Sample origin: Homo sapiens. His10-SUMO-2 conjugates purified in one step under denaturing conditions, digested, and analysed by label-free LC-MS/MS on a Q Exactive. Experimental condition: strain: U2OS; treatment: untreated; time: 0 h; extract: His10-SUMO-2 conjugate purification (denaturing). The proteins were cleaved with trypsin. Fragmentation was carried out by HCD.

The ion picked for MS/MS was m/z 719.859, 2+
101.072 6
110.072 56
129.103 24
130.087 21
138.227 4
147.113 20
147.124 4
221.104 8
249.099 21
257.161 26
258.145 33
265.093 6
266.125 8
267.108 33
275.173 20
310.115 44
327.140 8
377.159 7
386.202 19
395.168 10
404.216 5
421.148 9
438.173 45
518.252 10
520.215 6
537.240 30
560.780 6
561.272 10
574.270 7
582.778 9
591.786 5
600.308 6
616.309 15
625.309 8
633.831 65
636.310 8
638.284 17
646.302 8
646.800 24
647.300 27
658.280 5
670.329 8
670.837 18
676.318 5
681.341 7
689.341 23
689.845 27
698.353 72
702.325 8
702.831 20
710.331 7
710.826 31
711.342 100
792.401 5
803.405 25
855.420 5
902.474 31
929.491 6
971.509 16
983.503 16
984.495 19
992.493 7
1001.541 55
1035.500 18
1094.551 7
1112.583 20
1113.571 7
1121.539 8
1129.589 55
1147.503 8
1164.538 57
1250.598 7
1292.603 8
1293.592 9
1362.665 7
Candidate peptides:
1) (+43.01)-EHQVVRNEEQK (99%)
Modifications: carbamylation on the N-terminus; Elemental formula: C58H95N21O22; Calculated mass: 1437.6961 Da; Intensity explained: 67%; Cleavages seen: 9 of 10; Protein match: Pinin (PNN, Q9H307); Position in protein: 294-304; Observed mass: 1437.703 Da; Order not fixed by the main ion series: N7-E8
Interpreted peaks:
ion	m/z
imm Q	101.072
imm H	110.072
y1-H2O	129.103
y1-NH3	130.087
y1	147.113
y2-H2O	257.161
y2-NH3	258.145
internal-HQ	266.125
y2	275.173
b2	310.115
y3-H2O	386.202
y3	404.216
b3-NH3	421.148
b3	438.173
b8²⁺	518.252
b4-NH3	520.215
b4	537.240
b9-NH3²⁺	574.270
b9²⁺	582.778
y10-NH3²⁺	625.309
y10²⁺	633.831
b5	636.310
b10-NH3²⁺	638.284
b10²⁺	646.800
y5	647.300
p-NH3²⁺	711.342
b6	792.401
y6	803.405
y7	902.474
y8-NH3	984.495
y8	1001.541
b8	1035.500
y9-NH3	1112.583
y9	1129.589
b9-NH3	1147.503
b9	1164.538
b10	1292.603